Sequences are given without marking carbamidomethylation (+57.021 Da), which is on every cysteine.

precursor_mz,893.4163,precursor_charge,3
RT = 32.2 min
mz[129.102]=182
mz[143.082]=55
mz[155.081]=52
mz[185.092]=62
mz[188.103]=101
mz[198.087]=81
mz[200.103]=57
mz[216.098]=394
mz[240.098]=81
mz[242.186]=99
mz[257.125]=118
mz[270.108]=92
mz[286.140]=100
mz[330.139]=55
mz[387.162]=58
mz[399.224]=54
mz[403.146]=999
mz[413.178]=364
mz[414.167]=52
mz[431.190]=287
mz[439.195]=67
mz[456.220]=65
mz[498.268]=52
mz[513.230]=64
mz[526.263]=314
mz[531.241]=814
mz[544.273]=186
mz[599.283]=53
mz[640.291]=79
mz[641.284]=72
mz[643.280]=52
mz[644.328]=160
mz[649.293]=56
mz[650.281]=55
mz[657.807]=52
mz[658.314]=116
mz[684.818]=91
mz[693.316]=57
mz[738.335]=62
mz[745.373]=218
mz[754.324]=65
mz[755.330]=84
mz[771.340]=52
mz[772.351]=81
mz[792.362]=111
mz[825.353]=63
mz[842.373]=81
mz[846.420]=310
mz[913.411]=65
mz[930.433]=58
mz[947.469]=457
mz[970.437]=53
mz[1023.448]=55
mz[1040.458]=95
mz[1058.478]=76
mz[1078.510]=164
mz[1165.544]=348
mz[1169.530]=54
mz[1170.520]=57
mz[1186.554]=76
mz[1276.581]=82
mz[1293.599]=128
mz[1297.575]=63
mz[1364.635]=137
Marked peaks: 155.081 is int PG, 188.103 is a2, 198.087 is b2-H2O, 200.103 is int QA, 216.098 is b2, 242.186 is int IK, 257.125 is int QQ, 270.108 is int PGD, 330.139 is b3, 387.162 is int NNGT, 403.146 is y4, 413.178 is b4-H2O, 414.167 is b4-NH3, 431.190 is b4, 456.220 is int QQQA, 513.230 is y5-H2O, 526.263 is b5-H2O, 531.241 is y5, 544.273 is b5, 641.284 is b6-NH3, 644.328 is y6, 658.314 is b6, 738.335 is y14-NH3 2+, 745.373 is y7, 755.330 is b7-NH3, 772.351 is b7, 846.420 is y8, 913.411 is b9-NH3, 930.433 is b9, 947.469 is y9, 1058.478 is b10, 1078.510 is y10, 1165.544 is y11, 1169.530 is b11-NH3, 1186.554 is b11, 1276.581 is y12-NH3, 1293.599 is y12, 1297.575 is b12-NH3, 1364.635 is y13
Rank 1: NTNTINNGTQQQAQSMTTTIKPGDD - 99%
Formula: C106H176N34O45S; Calculated monoisotopic mass: 2677.2250 Da; Precursor error: +0.8 ppm; Share of listed intensity explained: 80%; From protein: Probable ATP-dependent RNA helicase DDX6 (DDX6, P26196); Taxon: Homo sapiens; Residues the ladder does not order: N1-T2, G8-T9, P22-D25

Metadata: Biological source: Homo sapiens. Fragmented using HCD.